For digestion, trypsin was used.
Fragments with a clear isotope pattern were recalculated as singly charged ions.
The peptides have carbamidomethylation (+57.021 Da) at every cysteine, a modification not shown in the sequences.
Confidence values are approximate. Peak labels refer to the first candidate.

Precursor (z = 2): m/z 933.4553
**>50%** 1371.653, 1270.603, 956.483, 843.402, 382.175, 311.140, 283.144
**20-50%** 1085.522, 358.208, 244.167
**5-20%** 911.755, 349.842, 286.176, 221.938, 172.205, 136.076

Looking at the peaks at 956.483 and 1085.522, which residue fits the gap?
Delta = 129.039; match: glutamate (E) (residue mass 129.043).

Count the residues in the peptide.
Length: 16 residues.

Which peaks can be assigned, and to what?
136.076	Imm-Y
244.167	y2
283.144	a2
286.176	internal ALT
311.140	b2
358.208	y3
382.175	b3
843.402	y7
956.483	y8
1085.522	y9
1270.603	y11
1371.653	y12

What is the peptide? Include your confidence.
FYALTNAEINNQENPK (very high)

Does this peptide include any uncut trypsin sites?
Zero.